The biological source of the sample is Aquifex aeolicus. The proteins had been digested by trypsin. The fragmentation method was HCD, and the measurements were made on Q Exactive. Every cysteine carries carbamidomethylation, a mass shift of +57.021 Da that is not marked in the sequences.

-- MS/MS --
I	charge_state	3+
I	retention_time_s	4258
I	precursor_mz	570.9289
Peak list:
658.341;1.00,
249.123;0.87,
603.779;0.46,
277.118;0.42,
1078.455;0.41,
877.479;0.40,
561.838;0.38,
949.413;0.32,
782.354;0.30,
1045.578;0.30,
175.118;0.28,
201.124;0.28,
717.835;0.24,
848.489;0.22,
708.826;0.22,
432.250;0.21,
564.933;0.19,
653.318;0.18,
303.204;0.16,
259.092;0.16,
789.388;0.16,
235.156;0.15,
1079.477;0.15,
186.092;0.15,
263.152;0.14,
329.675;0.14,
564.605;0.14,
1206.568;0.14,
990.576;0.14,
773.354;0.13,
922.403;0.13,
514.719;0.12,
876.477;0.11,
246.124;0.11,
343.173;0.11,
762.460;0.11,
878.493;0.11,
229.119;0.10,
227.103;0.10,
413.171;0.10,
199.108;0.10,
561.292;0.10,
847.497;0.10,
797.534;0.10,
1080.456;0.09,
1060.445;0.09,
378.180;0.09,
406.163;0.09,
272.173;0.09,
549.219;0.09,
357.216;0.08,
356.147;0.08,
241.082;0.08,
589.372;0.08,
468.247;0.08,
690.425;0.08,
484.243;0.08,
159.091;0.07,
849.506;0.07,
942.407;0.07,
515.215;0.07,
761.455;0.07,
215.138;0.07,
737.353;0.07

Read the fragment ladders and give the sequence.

The 3+ precursor ion, m/z 570.9289, has neutral mass 1709.765 Da.

With water plus a proton (19.018) as the starting point, the y ladder from the C-terminus reads:
y(n) 303.204: +284.186 = a gap that could be K + R
y(n) 432.250: +129.046 = E
y(n) 561.292: +129.042 = E
y(n) 658.341: +97.049 = P
y(n) 789.388: +131.047 = M
y(n) 949.413: +160.025 = C(+57.02)
y(n) 1078.455: +129.042 = E
y(n) 1206.568: +128.113 = K
Gap from the last y ion to MH+: 504.20 = an unassigned stretch

Stepping through the b ions from the N-terminus, beginning from a proton (1.007):
b2 277.118: +276.111 = a gap that could be E + F
b3 406.163: +129.045 = E
b(n) 922.403: +516.240 = an unassigned stretch

Joining the ladders at b 406.163 and y 1206.568: 99.05 = V

Sequence with mass gaps: (276.111 Da)EVKECMPEE(284.186 Da).

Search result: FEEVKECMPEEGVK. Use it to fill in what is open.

FE weighs 276.111, for the gap of 276.111.
GVK weighs 284.185, for the gap of 284.186.
Calculated mass 1709.764 Da; observed 1709.765 Da.

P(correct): 99%
Annotation: y6 658.341, a2 249.123, y10²⁺ 603.779, b2 277.118, y9 1078.455, y8 949.413, y13²⁺ 782.354, int(EV-CO) 201.124, y12²⁺ 717.835, y12-H2O²⁺ 708.826, y4 432.250, parent-H2O³⁺ 564.933, y11²⁺ 653.318, y3 303.204, int(EE) 259.092, y7 789.388, y6²⁺ 329.675, y10 1206.568, y13-H2O²⁺ 773.354, b7 922.403, int(EV) 229.119, int(PE) 227.103, int(PEEG) 413.171, int(PE-CO) 199.108, y5 561.292, y9-H2O 1060.445, b3 406.163, int(KECM) 549.219, int(EVK) 357.216, int(PEE) 356.147, int(EE-H2O) 241.082